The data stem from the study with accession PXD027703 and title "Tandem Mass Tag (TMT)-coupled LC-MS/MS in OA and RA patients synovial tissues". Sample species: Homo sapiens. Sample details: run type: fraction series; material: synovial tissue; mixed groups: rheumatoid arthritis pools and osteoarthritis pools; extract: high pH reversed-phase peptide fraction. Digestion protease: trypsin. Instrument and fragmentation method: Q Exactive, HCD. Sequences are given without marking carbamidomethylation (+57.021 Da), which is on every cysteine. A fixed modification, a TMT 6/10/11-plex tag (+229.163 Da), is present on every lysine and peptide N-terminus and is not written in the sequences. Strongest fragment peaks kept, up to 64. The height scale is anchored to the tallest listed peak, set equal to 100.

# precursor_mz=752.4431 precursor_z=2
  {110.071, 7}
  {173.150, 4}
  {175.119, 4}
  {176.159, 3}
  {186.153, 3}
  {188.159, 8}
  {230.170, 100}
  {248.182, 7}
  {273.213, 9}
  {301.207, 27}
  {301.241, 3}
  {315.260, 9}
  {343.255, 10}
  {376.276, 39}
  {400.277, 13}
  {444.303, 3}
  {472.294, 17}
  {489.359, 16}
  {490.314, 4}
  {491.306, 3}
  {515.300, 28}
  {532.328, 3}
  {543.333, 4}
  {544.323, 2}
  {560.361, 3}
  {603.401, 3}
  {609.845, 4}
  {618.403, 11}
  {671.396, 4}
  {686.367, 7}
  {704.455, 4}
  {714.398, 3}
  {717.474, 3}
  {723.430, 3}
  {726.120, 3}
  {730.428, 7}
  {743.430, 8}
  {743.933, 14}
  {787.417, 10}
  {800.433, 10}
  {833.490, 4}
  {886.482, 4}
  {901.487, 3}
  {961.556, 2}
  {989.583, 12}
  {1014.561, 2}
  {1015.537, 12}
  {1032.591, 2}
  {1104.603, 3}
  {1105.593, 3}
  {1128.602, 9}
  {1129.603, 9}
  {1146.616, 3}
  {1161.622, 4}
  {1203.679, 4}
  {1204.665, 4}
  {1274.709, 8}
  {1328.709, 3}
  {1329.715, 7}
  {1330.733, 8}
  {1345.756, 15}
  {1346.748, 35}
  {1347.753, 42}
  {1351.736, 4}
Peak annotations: 230.170: tag ion, 315.260: a_1+, 343.255: b_1+, 376.276: y_1+, 444.303: a_2+, 472.294: b_2+, 490.314: y_2+, 543.333: b_3+, 603.401: y_3+, 671.396: b_4+, 704.455: y_4+, 743.430: p-H2O++, 743.933: p-NH3++, 800.433: b_5+, 833.490: y_5+, 901.487: b_6+, 961.556: y_6+, 1014.561: b_7+, 1032.591: y_7+, 1128.602: b_8+, 1129.603: b_8+ 13C, 1161.622: y_8+
Call: LEAQETLNK
Probability: 99%
Modified residues: only the fixed ones | Formula: C60[13C]8H116N14[15N]2O21 | Calculated monoisotopic mass: 1502.8710 Da | Share of listed intensity explained: 42% | Bond coverage: 8 of 8 | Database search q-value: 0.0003